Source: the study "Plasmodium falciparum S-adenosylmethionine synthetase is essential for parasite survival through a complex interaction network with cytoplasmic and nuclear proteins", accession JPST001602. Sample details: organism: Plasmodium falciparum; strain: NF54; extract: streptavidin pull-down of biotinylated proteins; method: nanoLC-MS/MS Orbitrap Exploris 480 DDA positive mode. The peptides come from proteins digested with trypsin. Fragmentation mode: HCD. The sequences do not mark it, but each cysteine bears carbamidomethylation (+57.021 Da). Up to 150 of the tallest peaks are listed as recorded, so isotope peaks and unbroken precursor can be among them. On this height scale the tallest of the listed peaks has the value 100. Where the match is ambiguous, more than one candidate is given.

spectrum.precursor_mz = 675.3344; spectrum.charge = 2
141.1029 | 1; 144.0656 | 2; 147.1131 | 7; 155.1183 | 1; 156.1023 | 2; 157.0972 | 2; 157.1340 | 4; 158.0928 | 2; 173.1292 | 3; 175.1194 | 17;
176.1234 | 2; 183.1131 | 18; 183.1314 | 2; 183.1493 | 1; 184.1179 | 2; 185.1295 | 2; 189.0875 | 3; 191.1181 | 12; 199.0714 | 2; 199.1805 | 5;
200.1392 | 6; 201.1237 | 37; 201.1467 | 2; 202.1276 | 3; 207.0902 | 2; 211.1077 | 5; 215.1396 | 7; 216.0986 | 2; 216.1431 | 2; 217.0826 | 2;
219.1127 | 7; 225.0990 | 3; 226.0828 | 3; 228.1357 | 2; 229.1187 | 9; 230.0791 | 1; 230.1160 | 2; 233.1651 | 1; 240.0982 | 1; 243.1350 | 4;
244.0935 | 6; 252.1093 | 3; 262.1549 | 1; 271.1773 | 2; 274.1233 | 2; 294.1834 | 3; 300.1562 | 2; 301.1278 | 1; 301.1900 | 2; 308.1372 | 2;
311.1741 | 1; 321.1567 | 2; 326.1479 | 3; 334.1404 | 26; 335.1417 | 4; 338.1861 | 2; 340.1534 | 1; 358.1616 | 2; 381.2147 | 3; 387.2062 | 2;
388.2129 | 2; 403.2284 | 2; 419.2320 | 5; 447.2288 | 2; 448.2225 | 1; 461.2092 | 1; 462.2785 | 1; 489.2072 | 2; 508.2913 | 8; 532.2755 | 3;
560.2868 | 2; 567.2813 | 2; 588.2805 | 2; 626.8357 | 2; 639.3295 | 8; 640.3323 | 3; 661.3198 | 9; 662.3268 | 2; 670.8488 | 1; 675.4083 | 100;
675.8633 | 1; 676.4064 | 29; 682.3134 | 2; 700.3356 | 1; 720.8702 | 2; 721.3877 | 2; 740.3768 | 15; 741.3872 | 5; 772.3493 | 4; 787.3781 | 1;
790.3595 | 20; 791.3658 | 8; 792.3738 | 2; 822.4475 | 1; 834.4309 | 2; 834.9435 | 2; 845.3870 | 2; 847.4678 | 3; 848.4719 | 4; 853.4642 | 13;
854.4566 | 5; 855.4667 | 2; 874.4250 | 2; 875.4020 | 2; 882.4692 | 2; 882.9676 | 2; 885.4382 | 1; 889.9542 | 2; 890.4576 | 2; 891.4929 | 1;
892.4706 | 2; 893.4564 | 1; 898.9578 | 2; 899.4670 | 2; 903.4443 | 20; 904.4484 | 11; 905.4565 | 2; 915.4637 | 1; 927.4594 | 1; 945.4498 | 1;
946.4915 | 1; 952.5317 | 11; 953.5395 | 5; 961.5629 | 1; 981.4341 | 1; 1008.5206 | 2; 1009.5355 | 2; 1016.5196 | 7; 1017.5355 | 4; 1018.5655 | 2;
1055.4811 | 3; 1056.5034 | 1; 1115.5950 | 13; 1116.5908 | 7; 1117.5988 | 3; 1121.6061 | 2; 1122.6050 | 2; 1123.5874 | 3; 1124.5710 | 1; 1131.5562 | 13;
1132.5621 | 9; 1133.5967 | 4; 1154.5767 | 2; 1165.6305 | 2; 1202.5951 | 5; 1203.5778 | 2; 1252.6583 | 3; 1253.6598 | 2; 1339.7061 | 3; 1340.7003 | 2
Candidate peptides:
- FADLLEEEIDR - almost certain, 99%
Monoisotopic mass: 1348.6511 Da
Precursor mass error: +2.4 ppm
Share of listed intensity explained: 27%
Assignments:
y1-NH3 158.0928
y1 175.1194
y1 iso1 176.1234
a2 191.1181
b2 219.1127
ADL internal 300.1562
b3 334.1404
b3 iso1 335.1417
y3 403.2284
a4 419.2320
b4 447.2288
y4 532.2755
y5 661.3198
y5 iso1 662.3268
y6-H2O 772.3493
y6 790.3595
y6 iso1 791.3658
y6 iso2 792.3738
y7-H2O 885.4382
y7 903.4443
y7 iso1 904.4484
y7 iso2 905.4565
y8 1016.5196
y9 1131.5562
y9 iso1 1132.5621
y10 1202.5951
Probably co-isolated: EVENITSHYVITMGLYR, charge 3, m/z 675.68; its peaks: b2 229.1187, y2 338.1861, b3 358.1616, y4 508.2913, y5 639.3295, y6 740.3768, y7 853.4642, y8 952.5317, y9 1115.5950, y10 1252.6583